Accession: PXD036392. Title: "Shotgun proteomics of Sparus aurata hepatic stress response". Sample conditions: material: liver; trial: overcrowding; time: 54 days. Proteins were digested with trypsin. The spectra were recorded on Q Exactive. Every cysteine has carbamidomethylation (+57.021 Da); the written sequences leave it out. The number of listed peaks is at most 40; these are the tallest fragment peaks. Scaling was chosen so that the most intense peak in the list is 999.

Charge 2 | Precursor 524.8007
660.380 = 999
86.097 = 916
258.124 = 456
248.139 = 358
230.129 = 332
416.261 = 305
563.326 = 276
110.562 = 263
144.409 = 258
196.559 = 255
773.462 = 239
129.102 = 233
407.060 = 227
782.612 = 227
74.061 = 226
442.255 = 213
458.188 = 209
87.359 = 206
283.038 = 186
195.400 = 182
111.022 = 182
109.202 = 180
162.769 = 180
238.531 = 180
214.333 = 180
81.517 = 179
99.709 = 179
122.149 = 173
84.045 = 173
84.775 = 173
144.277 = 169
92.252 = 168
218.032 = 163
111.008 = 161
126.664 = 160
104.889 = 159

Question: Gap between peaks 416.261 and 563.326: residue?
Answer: Gap 147.065: phenylalanine (F), residue mass 147.068.

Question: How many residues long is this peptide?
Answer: 8 amino acid residues.

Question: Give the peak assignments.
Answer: y3 (416.26); y4 (563.33); y5 (660.38); y6 (773.46); b2-H2O (258.12); a2 (248.14); immonium Q-NH3 (84.05); immonium L/I (86.10)

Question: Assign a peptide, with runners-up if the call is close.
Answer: QFLPFLQR
Reliability: 98%
Other contenders: none

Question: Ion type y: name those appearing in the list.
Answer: y3, y4, y5 and y6.

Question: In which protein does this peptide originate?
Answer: Staphylococcal nuclease domain-containing protein (SND1, A0A671Z3A8), residues 517 to 524.

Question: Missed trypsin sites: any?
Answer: None were missed.